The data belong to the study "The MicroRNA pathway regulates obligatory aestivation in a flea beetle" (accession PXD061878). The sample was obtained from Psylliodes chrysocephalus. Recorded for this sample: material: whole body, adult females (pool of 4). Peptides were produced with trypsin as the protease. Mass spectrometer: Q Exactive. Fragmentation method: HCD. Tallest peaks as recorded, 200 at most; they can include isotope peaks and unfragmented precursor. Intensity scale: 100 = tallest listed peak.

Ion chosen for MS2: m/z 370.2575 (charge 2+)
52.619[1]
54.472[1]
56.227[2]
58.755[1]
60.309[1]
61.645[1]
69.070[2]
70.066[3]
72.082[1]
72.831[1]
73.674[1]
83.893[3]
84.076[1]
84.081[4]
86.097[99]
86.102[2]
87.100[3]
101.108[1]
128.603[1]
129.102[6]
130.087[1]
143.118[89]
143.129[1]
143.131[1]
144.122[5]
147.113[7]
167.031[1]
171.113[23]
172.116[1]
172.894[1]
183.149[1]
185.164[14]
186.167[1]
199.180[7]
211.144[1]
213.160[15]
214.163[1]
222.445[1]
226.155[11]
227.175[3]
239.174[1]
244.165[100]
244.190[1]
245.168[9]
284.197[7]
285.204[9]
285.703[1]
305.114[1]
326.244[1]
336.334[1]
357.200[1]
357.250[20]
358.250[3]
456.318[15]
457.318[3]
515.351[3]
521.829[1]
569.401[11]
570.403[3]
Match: GLIVIPK
How sure: 0.95
PTMs: none
Intensity explained: 95%
Backbone bonds with an ion: 5 of 6
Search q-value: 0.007
Peak labels:
  70.066 imm(P)
  72.082 imm(V)
  84.081 imm(K-NH3)
  86.097 imm(L/I)
  87.100 imm(L/I) isotope
  101.108 imm(K)
  129.102 y1-H2O
  130.087 y1-NH3
  143.118 a2
  144.122 a2 isotope
  147.113 y1
  171.113 b2
  172.116 b2 isotope
  183.149 IP-CO internal
  185.164 IV-CO internal
  186.167 IV-CO internal isotope
  199.180 LI-CO internal
  211.144 IP internal
  213.160 IV internal
  214.163 IV internal isotope
  226.155 y2-H2O
  227.175 LI internal
  244.165 y2
  245.168 y2 isotope
  284.197 b3
  285.204 y5^2
  285.703 y5^2 isotope
  326.244 LIV internal
  357.250 y3
  358.250 y3 isotope
  456.318 y4
  457.318 y4 isotope
  569.401 y5
  570.403 y5 isotope